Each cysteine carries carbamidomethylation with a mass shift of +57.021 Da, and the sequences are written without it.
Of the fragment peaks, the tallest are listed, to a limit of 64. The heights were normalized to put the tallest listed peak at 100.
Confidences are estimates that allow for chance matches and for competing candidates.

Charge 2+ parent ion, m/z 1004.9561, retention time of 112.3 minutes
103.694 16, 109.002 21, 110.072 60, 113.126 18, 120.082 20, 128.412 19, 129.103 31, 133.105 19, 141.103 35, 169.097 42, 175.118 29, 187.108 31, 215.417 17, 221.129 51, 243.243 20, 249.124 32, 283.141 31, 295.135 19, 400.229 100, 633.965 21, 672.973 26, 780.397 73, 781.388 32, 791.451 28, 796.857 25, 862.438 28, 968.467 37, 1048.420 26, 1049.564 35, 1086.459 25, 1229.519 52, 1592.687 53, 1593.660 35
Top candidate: TFPAPEHCTGMPAPDGRPA, 0.90
Modifications: only the fixed ones
Formula: C86H129N25O27S2
Theoretical neutral mass: 2007.8931 Da
Explained intensity: 52%
Bond coverage: 6 of 18
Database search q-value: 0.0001
Protein match: 3-methyl-2-oxobutanoate hydroxymethyltransferase (panB, Q7WER7)
Organism: Bordetella bronchiseptica
Observed mass: 2007.898 Da
Order not shown by the fragments: T1-F2, P3-A4, P5-T9, G10-M11, P12-D15, G16-R17, P18-A19
Fragment ions: 110.072: imm H, 120.082: imm F, 169.097: y2-H2O, 187.108: y2, 221.129: a2, 249.124: b2, 400.229: y4, 780.397: y8, 796.857: y15(2+), 968.467: y10, 1229.519: b11, 1592.687: y15

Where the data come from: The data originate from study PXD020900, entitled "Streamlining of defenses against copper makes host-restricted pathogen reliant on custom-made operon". Sample organism: Bordetella bronchiseptica. Experimental condition: material: cells; medium: Stainer-Scholte medium. The protease used was trypsin. The measurements were made on Q Exactive.